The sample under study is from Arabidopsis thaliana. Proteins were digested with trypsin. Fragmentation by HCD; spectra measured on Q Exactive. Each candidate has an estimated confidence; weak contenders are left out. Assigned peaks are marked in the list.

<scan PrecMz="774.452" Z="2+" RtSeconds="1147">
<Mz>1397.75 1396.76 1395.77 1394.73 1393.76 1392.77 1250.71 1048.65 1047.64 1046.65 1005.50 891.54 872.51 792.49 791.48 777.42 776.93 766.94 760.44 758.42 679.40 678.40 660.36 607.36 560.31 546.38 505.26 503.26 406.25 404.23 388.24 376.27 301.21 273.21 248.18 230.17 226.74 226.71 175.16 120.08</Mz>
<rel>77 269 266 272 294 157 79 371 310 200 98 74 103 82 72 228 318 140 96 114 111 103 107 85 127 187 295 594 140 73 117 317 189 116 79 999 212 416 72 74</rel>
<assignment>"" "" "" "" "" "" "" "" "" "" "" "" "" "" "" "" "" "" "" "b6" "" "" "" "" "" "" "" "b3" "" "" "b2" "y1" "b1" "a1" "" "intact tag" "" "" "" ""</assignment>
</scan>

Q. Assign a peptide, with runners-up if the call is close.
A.
- (tmt)-ASN(deam)GVVIATEK(tmt) - 98%

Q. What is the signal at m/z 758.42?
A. Assignment for m/z 758.42: b6, i.e. the first 6 residues (ASNGVV), charge 1+.

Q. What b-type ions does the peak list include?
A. b1, b2, b3 and b6.

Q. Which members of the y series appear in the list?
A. y1.